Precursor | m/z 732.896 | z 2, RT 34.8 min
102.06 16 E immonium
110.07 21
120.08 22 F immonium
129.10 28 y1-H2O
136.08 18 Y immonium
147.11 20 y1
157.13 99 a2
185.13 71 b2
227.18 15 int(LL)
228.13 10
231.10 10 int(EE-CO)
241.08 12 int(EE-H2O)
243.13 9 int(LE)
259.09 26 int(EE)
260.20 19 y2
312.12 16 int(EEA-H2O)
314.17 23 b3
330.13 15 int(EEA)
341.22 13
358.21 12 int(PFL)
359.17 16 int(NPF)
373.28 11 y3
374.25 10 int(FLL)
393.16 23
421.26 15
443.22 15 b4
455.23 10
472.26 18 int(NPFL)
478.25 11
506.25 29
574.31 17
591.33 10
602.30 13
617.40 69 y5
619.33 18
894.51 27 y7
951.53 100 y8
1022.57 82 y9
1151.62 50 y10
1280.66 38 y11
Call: ALEEAGYNPFLLK (0.99)
Modified residues: none
Formula: C69H105N15O20
Backbone bonds with an ion: 9 of 12
Order not fixed by the main ion series: A1-L2, Y7-N8, P9-F10

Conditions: Species listed for the study: Nitratidesulfovibrio vulgaris str. Hildenborough and Methanococcus maripaludis S2. Conditions of this sample: material: whole cells; medium: CCMA medium, anaerobic, 37 °C; time: stationary phase. enzyme=trypsin. How were the spectra acquired? On Orbitrap Exploris 480, using HCD.